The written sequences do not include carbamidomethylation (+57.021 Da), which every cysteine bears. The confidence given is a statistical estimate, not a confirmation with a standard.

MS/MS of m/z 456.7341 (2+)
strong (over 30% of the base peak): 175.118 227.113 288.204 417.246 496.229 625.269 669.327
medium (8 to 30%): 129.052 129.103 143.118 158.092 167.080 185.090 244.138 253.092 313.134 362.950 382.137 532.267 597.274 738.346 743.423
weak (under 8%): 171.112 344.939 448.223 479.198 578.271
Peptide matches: {"SRHDEIR": "99%"}
PTMs: none; Chemical formula: C36H61N15O13; Error: -4.0 ppm; Share of listed intensity explained: 81%; Bond coverage: 5 of 6; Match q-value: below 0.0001; Taxon: Rattus norvegicus
Peak assignments: 158.092 [y1-NH3] | 175.118 [y1] | 227.113 [b2-NH3] | 244.138 [b2] | 253.092 [internal HD] | 288.204 [y2] | 313.134 [b5^2] | 382.137 [internal HDE] | 417.246 [y3] | 448.223 [p-NH3^2] | 479.198 [b4-NH3] | 496.229 [b4] | 532.267 [y4] | 597.274 [a5] | 625.269 [b5] | 669.327 [y5] | 738.346 [b6]

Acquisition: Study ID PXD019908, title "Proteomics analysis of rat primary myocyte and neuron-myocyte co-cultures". Biological source: Rattus norvegicus. Enzyme: trypsin. Mass spectrometer used: Q Exactive.